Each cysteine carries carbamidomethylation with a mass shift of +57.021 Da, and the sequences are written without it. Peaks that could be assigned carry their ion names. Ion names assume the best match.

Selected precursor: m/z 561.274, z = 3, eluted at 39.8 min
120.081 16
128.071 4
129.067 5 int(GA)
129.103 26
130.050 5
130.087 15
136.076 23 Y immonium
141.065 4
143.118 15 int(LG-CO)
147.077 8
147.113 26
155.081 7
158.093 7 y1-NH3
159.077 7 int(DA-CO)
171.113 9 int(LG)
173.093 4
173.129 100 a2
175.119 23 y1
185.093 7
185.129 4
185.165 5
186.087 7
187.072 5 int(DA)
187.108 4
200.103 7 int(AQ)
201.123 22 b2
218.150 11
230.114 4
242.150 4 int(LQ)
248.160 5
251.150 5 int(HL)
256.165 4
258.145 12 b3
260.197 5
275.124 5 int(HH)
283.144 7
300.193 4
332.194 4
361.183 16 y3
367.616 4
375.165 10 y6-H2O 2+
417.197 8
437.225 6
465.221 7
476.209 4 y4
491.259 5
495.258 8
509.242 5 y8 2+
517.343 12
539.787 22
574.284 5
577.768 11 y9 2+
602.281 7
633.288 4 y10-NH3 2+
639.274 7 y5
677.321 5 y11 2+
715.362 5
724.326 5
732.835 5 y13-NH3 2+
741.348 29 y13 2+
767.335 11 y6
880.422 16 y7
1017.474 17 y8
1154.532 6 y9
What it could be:
  SLGAAQHHLQYDADR - 99%
PTMs: none
Intensity explained: 58%
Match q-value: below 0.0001
From protein: AFG3-like protein spg-7 (spg-7, Q9N3T5)
Position in protein: 201-215
Measured neutral mass: 1680.800 Da
Residues the ladder does not order: S1-L2, A5-Q6, A13-D14

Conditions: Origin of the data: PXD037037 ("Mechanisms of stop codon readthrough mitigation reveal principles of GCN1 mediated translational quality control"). The study covers Caenorhabditis elegans and Homo sapiens. Cleavage enzyme: trypsin. For these measurements the instrument was Q Exactive HF and fragmentation was done by HCD.